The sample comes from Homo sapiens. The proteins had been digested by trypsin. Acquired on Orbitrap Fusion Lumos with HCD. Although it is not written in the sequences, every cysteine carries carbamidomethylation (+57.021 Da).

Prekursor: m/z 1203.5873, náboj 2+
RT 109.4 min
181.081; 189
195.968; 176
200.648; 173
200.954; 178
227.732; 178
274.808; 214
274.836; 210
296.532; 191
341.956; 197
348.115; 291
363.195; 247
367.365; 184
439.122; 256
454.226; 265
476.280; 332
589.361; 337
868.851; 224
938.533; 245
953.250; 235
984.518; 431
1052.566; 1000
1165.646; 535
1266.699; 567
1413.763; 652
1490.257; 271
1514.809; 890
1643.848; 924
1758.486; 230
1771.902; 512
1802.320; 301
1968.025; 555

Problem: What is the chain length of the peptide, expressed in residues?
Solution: 20 residues long.

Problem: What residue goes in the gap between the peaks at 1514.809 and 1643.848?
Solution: Difference 129.039, in line with glutamate (E) (residue mass 129.043).

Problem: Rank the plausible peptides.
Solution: DCYPVQETFTINYSVILSTR
ID confidence: 99%

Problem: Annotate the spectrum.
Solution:
y3+: 363.195
b3+: 439.122
internal PVQE: 454.226
y4+: 476.280
y5+: 589.361
y8+: 938.533
y17++: 984.518
y9+: 1052.566
y10+: 1165.646
y11+: 1266.699
y12+: 1413.763
y13+: 1514.809
y14+: 1643.848
y15+: 1771.902
y17+: 1968.025

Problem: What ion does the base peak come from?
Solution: Ion: y9+. m/z: 1052.566. Corresponds to the last 9 residues (NYSVILSTR), charge 1+.

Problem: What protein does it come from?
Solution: Mammalian ependymin-related protein 1 (EPDR1, Q9UM22), residues 171 to 190.